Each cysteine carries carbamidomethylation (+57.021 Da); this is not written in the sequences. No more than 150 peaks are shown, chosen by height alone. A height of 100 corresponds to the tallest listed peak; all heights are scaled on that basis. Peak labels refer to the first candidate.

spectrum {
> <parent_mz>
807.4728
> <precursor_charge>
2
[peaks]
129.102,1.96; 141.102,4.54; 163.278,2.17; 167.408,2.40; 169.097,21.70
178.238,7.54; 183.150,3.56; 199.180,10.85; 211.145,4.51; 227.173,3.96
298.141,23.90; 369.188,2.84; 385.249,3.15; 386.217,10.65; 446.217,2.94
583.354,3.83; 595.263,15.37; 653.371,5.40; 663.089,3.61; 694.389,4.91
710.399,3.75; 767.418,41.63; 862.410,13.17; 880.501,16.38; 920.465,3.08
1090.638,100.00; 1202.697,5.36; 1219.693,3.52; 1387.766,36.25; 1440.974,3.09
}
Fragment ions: y3 +PNR = 386.217, y6 +PGL = 653.371, y7 +G = 710.399, y8 +G = 767.418, y9 +L = 880.501, y11 +PL = 1090.638, y12 +E = 1219.693, y14 +PA = 1387.766, y14++ = 694.389, b2 +LI = 227.173, y3-NH3 = 369.188, a2 = 199.180, internal PA-CO = 141.102, internal PA = 169.097, internal IP-CO = 183.150, internal IP = 211.145, internal PAE = 298.141
Best hit: LIPAEPLLGGPGLPNR
Est. probability: 0.99
PTMs: none
Elemental formula: C74H124N20O20
Precursor error: +0.6 ppm
Explained intensity: 82%
Bond coverage: 8 of 15
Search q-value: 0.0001
Source protein: Methyltransferase NSUN6 isoform X1 (LOC113498851, A0A7E5W2R4)
Location: 364-379
Taxon: Trichoplusia ni
Residues the ladder does not order: P3-A4, P6-L7, P11-L13, P14-R16

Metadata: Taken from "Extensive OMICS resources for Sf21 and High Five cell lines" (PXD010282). Organisms in this study: Spodoptera frugiperda and Trichoplusia ni. Peptides were generated by digestion with trypsin. Fragments with a clear isotope pattern were recalculated as singly charged ions.